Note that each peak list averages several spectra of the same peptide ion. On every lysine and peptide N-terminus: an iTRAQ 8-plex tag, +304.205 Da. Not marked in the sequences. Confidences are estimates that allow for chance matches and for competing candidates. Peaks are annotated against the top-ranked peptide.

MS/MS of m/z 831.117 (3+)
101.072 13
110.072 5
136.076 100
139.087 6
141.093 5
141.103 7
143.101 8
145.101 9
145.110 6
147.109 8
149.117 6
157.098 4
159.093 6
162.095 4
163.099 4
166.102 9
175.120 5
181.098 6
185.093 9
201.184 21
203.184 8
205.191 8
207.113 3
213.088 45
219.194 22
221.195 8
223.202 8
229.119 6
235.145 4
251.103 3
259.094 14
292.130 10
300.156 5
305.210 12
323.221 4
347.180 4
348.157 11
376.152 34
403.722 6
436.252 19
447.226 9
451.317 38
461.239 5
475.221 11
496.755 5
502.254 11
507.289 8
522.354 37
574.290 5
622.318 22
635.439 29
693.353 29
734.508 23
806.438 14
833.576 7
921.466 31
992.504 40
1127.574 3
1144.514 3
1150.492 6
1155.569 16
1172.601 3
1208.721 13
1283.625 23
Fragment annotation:
y1 +K	451.317
y2 +A	522.354
y3 +L	635.439
y4 +V	734.508
y5 +V	833.576
y8 +PDY	1208.721
b1 +M	436.252
b2 +A	507.289
b3 +D	622.318
b4 +A	693.353
b5 +I	806.438
b6 +D	921.466
b7 +A	992.504
b8 +Y	1155.569
b9 +Q	1283.625
a8	1127.574
int. PD-28	185.093
int. PD	213.088
int. ID	229.119
int. YQ	292.130
int. DAI	300.156
int. PDY	376.152
int. PDYV	475.221
int. PDYVV	574.290
immonium Q	101.072
immonium Y	136.076
cleaved tag	305.210
Best candidate: MADAIDAYQPDYVVLAK
Chance of being right: 0.99
Modified residues: only the fixed ones | Elemental formula: C99[13C]14H179N25[15N]2O33S | Bond coverage: 14 of 16

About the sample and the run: The sample analysed here came from Escherichia coli. These are HCD spectra.